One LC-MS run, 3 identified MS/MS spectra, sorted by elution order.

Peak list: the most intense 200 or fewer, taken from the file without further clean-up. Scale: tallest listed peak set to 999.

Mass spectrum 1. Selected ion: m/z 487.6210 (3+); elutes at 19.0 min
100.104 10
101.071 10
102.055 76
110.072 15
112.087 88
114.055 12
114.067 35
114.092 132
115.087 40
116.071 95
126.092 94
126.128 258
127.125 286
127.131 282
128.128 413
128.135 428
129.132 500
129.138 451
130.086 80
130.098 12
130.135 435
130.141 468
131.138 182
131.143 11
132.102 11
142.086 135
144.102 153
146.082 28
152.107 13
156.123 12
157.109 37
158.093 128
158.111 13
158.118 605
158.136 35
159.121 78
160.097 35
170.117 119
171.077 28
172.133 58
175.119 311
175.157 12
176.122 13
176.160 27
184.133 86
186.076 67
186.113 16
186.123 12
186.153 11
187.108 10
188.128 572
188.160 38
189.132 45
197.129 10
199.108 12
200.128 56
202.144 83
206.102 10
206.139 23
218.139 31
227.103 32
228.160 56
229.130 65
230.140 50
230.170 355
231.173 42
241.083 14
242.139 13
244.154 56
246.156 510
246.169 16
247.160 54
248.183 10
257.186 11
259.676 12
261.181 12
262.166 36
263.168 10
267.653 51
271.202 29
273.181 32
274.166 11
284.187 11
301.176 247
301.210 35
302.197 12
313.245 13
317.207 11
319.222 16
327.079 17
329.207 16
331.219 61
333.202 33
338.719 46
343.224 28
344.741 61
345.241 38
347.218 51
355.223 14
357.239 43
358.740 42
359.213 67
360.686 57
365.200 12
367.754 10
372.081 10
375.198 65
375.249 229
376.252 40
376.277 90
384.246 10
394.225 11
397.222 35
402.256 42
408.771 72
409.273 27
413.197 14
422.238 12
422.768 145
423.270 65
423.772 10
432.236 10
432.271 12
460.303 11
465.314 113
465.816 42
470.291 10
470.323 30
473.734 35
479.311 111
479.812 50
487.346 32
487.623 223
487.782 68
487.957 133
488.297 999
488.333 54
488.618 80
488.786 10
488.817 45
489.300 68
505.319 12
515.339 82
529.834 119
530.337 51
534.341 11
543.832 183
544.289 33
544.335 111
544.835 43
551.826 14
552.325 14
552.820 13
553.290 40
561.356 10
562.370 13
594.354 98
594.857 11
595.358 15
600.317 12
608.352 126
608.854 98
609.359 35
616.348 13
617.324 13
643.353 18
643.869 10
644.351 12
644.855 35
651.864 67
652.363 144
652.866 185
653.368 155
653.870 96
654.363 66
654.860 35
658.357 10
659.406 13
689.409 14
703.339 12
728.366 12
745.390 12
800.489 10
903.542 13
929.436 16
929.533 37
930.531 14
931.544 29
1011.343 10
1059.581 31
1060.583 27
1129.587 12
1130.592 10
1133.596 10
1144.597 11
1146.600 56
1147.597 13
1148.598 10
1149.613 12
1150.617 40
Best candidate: [+229.1629]-EK[+229.1629]QLEEAR
P(correct): 0.99
Elemental formula: C57[13C]8H111N15[15N]2O20; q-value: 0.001
Peak assignments: 175.119 y1+, 246.156 y2+, 375.198 y3+, 617.324 y5+, 745.390 y6+, 551.826 y7++, 359.213 b1+, 358.740 b2++, 422.768 b3++, 479.311 b4++, 543.832 b5++, 608.352 b6++, 643.869 b7++, 157.109 y1-H2O+, 158.093 y1-NH3+, 229.130 y2-NH3+, 331.219 a1+, 487.623 p+++, 101.071 imm(Q), 102.055 imm(E), 112.087 imm(R-NH3), 230.170 tag ion, 126.128 tag reporter, 127.125 tag reporter, 127.131 tag reporter, 128.128 tag reporter, 128.135 tag reporter, 129.132 tag reporter, 129.138 tag reporter, 130.135 tag reporter, 130.141 tag reporter, 131.138 tag reporter, 131.143 tag reporter, 176.122 y1+ isotope, 231.173 tag ion isotope, 247.160 y2+ isotope, 423.270 b3++ isotope, 423.772 b3++ 2nd isotope, 479.812 b4++ isotope, 487.957 p+++ isotope, 544.335 b5++ isotope, 544.835 b5++ 2nd isotope, 552.325 y7++ isotope, 608.854 b6++ isotope, 609.359 b6++ 2nd isotope

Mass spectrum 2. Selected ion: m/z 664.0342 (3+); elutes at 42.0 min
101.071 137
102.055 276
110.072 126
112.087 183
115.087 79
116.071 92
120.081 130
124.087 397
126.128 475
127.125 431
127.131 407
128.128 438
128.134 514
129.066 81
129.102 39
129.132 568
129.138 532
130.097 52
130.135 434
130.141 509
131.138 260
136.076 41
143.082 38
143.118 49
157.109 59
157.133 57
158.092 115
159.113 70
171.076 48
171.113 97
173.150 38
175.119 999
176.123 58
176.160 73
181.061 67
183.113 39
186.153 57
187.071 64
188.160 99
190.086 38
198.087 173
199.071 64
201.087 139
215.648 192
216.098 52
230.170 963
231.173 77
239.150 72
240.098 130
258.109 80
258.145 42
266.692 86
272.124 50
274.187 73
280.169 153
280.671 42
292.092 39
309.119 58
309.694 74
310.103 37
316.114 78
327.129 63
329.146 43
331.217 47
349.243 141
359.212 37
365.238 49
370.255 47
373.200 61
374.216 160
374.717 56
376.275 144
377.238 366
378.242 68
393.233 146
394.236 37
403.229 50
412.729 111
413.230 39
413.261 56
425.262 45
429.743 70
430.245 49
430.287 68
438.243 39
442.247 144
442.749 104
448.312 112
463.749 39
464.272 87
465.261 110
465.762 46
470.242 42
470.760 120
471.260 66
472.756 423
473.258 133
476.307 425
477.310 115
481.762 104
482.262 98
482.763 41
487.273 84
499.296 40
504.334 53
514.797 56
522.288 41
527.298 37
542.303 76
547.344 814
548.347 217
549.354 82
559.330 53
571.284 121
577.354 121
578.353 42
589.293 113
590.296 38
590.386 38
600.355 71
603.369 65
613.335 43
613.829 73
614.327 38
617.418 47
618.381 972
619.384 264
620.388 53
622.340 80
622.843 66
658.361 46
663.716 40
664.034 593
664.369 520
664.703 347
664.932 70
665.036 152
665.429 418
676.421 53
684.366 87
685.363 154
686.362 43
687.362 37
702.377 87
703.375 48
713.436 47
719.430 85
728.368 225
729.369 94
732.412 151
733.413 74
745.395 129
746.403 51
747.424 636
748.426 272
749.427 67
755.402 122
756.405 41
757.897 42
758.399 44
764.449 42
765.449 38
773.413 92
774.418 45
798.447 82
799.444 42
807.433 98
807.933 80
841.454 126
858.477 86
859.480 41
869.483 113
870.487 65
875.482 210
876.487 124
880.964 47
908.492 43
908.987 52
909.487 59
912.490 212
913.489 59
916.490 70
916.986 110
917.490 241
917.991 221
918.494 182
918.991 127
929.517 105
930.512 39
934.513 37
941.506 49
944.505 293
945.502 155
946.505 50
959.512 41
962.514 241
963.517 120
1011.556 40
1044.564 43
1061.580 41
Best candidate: [+229.1629]-FVAAEQSVALGEEVRR
P(correct): 0.99
Elemental formula: C84[13C]4H145N24[15N]O27; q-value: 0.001
Peak assignments: 175.119 y1+, 331.217 y2+, 430.287 y3+, 215.648 y3++, 559.330 y4+, 280.169 y4++, 745.395 y6+, 373.200 y6++, 858.477 y7+, 429.743 y7++, 929.517 y8+, 465.261 y8++, 514.797 y9++, 622.340 y11++, 757.897 y14++, 807.433 y15++, 377.238 b1+, 476.307 b2+, 547.344 b3+, 618.381 b4+, 747.424 b5+, 875.482 b6+, 962.514 b7+, 1061.580 b8+, 908.492 b15++, 157.109 y1-H2O+, 158.092 y1-NH3+, 413.261 y3-NH3+, 542.303 y4-NH3+, 728.368 y6-NH3+, 841.454 y7-NH3+, 912.490 y8-NH3+, 1011.556 y9-NH3+, 613.335 y11-H2O++, 613.829 y11-NH3++, 944.505 b7-H2O+, 1044.564 b8-NH3+, 349.243 a1+, 448.312 a2+, 590.386 a4+, 719.430 a5+, 934.513 a7+, 658.361 p-NH3+++, 664.034 p+++, 115.087 AA-CO internal, 143.082 AA internal, 143.118 VA-CO internal, 171.113 VA internal, 187.071 GE internal, 198.087 QS-H2O internal, 201.087 AE internal, 216.098 QS internal, 240.098 EQ-H2O internal, 258.109 EQ internal, 258.145 SVA internal, 272.124 AAE internal, 316.114 GEE internal, 329.146 AEQ internal, 101.071 imm(Q), 102.055 imm(E), 112.087 imm(R-NH3), 120.081 imm(F), 230.170 tag ion, 126.128 tag reporter, 127.125 tag reporter, 127.131 tag reporter, 128.128 tag reporter, 128.134 tag reporter, 129.132 tag reporter, 129.138 tag reporter, 130.135 tag reporter, 130.141 tag reporter, 131.138 tag reporter, 176.123 y1+ isotope, 231.173 tag ion isotope, 280.671 y4++ isotope, 378.242 b1+ isotope, 430.245 y7++ isotope, 465.762 y8++ isotope, 477.310 b2+ isotope, 548.347 b3+ isotope, 549.354 b3+ 2nd isotope, 614.327 y11-NH3++ isotope, 619.384 b4+ isotope, 620.388 b4+ 2nd isotope, 622.843 y11++ isotope, 664.369 p+++ isotope, 664.703 p+++ 2nd isotope, 665.036 p+++ 3rd isotope, 729.369 y6-NH3+ isotope, 746.403 y6+ isotope, 748.426 b5+ isotope, 749.427 b5+ 2nd isotope, 758.399 y14++ isotope, 807.933 y15++ isotope, 859.480 y7+ isotope, 876.487 b6+ isotope, 908.987 b15++ isotope, 909.487 b15++ 2nd isotope, 913.489 y8-NH3+ isotope, 930.512 y8+ isotope, 945.502 b7-H2O+ isotope, 946.505 b7-H2O+ 2nd isotope, 963.517 b7+ isotope

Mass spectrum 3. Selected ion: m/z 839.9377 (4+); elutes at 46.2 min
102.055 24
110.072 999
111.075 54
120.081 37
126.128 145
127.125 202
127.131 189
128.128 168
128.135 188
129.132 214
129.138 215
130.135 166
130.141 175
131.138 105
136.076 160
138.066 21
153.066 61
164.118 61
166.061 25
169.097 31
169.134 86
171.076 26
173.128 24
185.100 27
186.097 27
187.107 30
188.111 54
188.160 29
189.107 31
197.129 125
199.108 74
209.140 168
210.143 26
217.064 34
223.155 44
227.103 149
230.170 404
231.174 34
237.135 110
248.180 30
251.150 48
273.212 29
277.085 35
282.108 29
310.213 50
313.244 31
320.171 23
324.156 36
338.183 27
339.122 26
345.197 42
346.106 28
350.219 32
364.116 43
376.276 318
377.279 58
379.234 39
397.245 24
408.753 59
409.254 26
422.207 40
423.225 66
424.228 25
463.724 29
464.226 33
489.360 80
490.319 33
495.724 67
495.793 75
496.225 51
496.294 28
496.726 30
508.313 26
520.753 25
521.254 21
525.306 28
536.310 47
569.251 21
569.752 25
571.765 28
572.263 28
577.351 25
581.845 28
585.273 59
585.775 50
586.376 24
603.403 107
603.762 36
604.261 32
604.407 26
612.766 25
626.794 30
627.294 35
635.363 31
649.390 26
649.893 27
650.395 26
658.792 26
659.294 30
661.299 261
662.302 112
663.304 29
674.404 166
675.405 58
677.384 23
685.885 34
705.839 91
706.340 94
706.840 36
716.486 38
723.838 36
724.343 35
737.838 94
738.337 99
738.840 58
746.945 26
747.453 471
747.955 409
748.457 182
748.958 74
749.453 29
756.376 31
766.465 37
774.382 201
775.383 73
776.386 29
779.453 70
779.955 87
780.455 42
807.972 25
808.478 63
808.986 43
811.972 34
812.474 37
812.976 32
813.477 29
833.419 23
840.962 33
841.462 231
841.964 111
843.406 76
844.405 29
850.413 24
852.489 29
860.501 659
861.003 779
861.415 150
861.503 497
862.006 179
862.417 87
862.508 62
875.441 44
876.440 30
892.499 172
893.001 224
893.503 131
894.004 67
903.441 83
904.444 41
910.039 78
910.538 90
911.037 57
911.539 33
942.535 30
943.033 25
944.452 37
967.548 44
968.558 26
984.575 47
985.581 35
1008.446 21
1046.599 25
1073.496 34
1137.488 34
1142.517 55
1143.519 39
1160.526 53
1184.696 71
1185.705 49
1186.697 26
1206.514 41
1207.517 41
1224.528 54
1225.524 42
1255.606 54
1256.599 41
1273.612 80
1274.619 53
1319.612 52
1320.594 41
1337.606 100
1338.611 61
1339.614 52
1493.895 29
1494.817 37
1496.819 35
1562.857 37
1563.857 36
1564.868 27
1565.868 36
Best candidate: [+229.1629]-DNSDLSM[+15.9949]ESIHVPEPVISIAM[+15.9949]RPSNK[+229.1629]
P(correct): 0.99
Elemental formula: C137[13C]8H240N36[15N]2O48S2; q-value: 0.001
Peak assignments: 376.276 y1+, 490.319 y2+, 577.351 y3+, 674.404 y4+, 779.453 y12++, 892.499 y14++, 345.197 b1+, 661.299 b4+, 774.382 b5+, 861.415 b6+, 1008.446 b7+, 1137.488 b8+, 1224.528 b9+, 1337.606 b10+, 737.838 b11++, 984.575 y7-CH4SO+, 1184.696 y9-CH4SO+, 1493.895 y12-CH4SO+, 747.453 y12-CH4SO++, 860.501 y14-CH4SO++, 756.376 b5-H2O+, 843.406 b6-H2O+, 944.452 b7-CH4SO+, 1073.496 b8-CH4SO+, 1160.526 b9-CH4SO+, 1206.514 b9-H2O+, 1273.612 b10-CH4SO+, 1320.594 b10-NH3+, 1255.606 b21-NH3++, 833.419 a6+, 310.213 PVI internal, 320.171 SIH-H2O internal, 324.156 PEP internal, 338.183 SIH internal, 346.106 SM[+15.9949]E-H2O internal, 350.219 IHV internal, 364.116 SM[+15.9949]E internal, 397.245 PVIS internal, 423.225 VPEP internal, 536.310 PEPVI internal, 102.055 imm(E), 110.072 imm(H), 230.170 tag ion, 126.128 tag reporter, 127.125 tag reporter, 127.131 tag reporter, 128.128 tag reporter, 128.135 tag reporter, 129.132 tag reporter, 129.138 tag reporter, 130.135 tag reporter, 130.141 tag reporter, 131.138 tag reporter, 111.075 imm(H) isotope, 231.174 tag ion isotope, 377.279 y1+ isotope, 424.228 VPEP internal isotope, 662.302 b4+ isotope, 663.304 b4+ 2nd isotope, 675.405 y4+ isotope, 738.337 b11++ isotope, 738.840 b11++ 2nd isotope, 747.955 y12-CH4SO++ isotope, 748.457 y12-CH4SO++ 2nd isotope, 748.958 y12-CH4SO++ 3rd isotope, 775.383 b5+ isotope, 776.386 b5+ 2nd isotope, 779.955 y12++ isotope, 780.455 y12++ 2nd isotope, 844.405 b6-H2O+ isotope, 861.003 y14-CH4SO++ isotope, 861.503 y14-CH4SO++ 2nd isotope, 862.006 y14-CH4SO++ 3rd isotope, 862.417 b6+ isotope, 893.001 y14++ isotope, 893.503 y14++ 2nd isotope, 894.004 y14++ 3rd isotope, 985.581 y7-CH4SO+ isotope, 1185.705 y9-CH4SO+ isotope, 1207.517 b9-H2O+ isotope, 1225.524 b9+ isotope, 1274.619 b10-CH4SO+ isotope, 1338.611 b10+ isotope, 1339.614 b10+ 2nd isotope

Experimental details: Source species: Mus musculus. Experimental condition: strain: C57BL/6 background; material: tibialis anterior muscle; health: mixed: healthy and Duchenne muscular dystrophy models; multiplexed genotypes: wild type, mdx, mdx52 (3 mice each); fraction: IEF fraction 64. The peptides result from digestion with trypsin. Setup: Q Exactive, HCD.